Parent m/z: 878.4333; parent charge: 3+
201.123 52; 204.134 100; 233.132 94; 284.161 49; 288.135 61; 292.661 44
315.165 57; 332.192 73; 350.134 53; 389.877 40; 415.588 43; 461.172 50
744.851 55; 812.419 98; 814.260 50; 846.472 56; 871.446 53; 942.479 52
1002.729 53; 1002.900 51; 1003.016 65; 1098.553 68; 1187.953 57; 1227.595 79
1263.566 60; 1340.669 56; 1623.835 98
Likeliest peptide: GTFSDLEM[+15.9949]LPVSIEHDGSSVALQGK
Estimated probability: 90%
Competing matches: none found
Monoisotopic mass: 2632.2690 Da
Matched intensity: 57%
Source protein: Translocation and assembly module TamB C-terminal domain-containing protein (CT0208, Q8KFW2)
Species: Chlorobaculum tepidum
Precursor neutral mass: 2632.278 Da
Order taken from the database: G1-E7, M8-L9, P10-S12, H15-D16, G17-L22, G24-K25
Peak labels:
201.123 52 (internal SI); 204.134 100 (y2); 233.132 94 (?); 284.161 49 (internal PVS); 288.135 61 (b3-H2O); 292.661 44 (?)
315.165 57 (y3-NH3); 332.192 73 (y3); 350.134 53 (internal FSD); 389.877 40 (?); 415.588 43 (?); 461.172 50 (?)
744.851 55 (?); 812.419 98 (y16++); 814.260 50 (?); 846.472 56 (y9); 871.446 53 (?); 942.479 52 (y18++)
1002.729 53 (?); 1002.900 51 (?); 1003.016 65 (?); 1098.553 68 (y11); 1187.953 57 (?); 1227.595 79 (y12)
1263.566 60 (?); 1340.669 56 (y13); 1623.835 98 (y16)

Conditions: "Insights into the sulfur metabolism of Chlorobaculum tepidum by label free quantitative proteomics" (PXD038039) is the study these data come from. The sample originates from Chlorobaculum tepidum TLS. Sample details: material: whole cell lysate; time: 40 hours post incubation. For digestion, trypsin was used. These are HCD spectra.